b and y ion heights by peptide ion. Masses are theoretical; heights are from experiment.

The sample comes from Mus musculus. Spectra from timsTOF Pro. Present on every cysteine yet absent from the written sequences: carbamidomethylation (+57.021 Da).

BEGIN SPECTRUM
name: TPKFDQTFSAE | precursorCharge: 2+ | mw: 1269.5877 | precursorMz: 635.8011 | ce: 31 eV
     Mass    height assignment
=============================
 1072.495        24        y9
 1052.505        44        b9
  965.473        59        b8
  944.400        25        y8
  818.404       100        b7
  717.357        37        b6
  682.304        27        y6
  589.298        37        b5
  554.246        46        y5
  474.271        27        b4
  453.198        35        y4
  327.203        36        b3
  306.130        63        y3
END SPECTRUM

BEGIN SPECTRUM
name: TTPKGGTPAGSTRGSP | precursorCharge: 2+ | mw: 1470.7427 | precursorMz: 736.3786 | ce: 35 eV
     Mass    height assignment
=============================
 1044.507        10       y12
  987.485        60       y11
  930.464        26       y10
  829.416       100        y9
  732.363        54        y8
  661.326        29        y7
  643.341        22        b7
  517.273        70        y5
END SPECTRUM

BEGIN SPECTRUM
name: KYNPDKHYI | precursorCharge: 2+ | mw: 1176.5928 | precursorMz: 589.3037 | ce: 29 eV
     Mass    height assignment
=============================
 1049.505        55        y8
  886.442        51        y7
  883.442        63        b7
  772.399        85        y6
  746.383        27        b6
  675.346        55        y5
  618.288        71        b5
  560.319       100        y4
  432.224        79        y3
  406.208        92        b3
  295.165        87        y2
END SPECTRUM

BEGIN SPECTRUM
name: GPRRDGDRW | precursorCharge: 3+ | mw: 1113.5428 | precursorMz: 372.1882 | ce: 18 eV
     Mass    height assignment
=============================
  754.359        32        b7
  648.274        99        y5
  582.311        25        b5
  533.247        39        y4
  476.225        92        y3
  455.734       100      b8++
  361.198        77        y2
  320.170        12      b6++
END SPECTRUM